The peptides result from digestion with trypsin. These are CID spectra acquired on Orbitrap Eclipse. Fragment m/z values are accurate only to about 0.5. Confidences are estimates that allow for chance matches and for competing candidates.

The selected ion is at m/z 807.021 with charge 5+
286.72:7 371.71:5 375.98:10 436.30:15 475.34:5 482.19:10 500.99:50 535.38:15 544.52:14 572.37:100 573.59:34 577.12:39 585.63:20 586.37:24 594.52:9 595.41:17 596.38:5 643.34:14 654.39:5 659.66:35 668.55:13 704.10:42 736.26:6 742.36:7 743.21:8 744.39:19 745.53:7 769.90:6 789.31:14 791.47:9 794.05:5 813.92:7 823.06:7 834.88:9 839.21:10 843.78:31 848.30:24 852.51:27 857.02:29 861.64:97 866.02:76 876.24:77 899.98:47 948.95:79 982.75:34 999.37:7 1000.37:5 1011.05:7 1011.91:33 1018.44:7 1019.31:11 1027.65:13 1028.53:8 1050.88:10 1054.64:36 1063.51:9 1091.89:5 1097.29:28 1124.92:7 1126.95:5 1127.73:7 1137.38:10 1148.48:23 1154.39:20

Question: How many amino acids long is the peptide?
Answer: It has 31 residues.

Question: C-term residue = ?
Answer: Lysine, symbol K.

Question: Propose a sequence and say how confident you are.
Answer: [TMT6plex]-DHLFEESTFAPYIDELSDEQHRVSLVTAPVK[TMT6plex] (confidence 0.99)

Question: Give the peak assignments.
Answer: 286.72 -> y3++, 371.71 -> b4++, 436.30 -> b5++, 475.34 -> y2+, 482.19 -> b2+, 500.99 -> b6++, 544.52 -> b7++, 572.37 -> y3+, 595.41 -> b3+, 596.38 -> b3+ isotope, 643.34 -> y4+, 668.55 -> b9++, 704.10 -> b10++, 742.36 -> b4+, 744.39 -> y5+, 745.53 -> y5+ isotope, 789.31 -> y19+++, 843.78 -> y6+ or y20+++, 876.24 -> y21+++, 948.95 -> y23+++, 1054.64 -> y26+++, 1126.95 -> y18++